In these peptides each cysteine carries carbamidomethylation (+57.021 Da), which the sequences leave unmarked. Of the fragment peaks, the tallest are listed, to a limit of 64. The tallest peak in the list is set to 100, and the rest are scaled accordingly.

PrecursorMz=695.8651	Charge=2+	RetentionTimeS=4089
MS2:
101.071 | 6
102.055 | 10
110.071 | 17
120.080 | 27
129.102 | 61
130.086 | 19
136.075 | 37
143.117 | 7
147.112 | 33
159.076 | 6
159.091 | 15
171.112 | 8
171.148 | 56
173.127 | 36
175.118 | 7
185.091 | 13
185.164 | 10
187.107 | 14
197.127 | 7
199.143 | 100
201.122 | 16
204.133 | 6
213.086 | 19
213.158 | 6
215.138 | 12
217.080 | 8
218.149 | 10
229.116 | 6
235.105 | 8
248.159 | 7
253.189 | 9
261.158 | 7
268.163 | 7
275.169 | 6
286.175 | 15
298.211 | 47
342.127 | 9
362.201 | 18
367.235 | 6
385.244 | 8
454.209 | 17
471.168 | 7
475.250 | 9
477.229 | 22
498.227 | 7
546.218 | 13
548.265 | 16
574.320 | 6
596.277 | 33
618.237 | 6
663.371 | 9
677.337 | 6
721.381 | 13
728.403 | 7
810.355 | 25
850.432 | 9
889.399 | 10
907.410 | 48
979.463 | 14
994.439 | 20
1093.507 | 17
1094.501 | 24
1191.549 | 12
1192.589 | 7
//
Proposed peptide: VVVVSPDFADNTK (almost certain, 99%)
Precursor mass error: +1.2 ppm; Explained intensity: 59%; Measured neutral mass: 1389.716 Da
Fragment matches:
147.11	y1
248.16	y2
362.20	y3
477.23	y4
548.27	y5
810.36	y7
907.41	y8
454.21	y8++
994.44	y9
1093.51	y10
199.14	b2
298.21	b3
129.10	y1-H2O
130.09	y1-NH3
889.40	y8-H2O
171.15	a2
185.09	int. SP
187.11	int. VS
213.09	int. PD
268.16	int. VVS-H2O
286.18	int. VVS
385.24	int. VVVS
546.22	int. PDFAD
120.08	Imm-F

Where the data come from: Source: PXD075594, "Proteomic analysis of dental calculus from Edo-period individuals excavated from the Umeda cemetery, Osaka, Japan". Sample conditions: organism: Homo sapiens; material: dental calculus (archaeological). The peptides result from digestion with trypsin. Setup: Q Exactive Plus, HCD.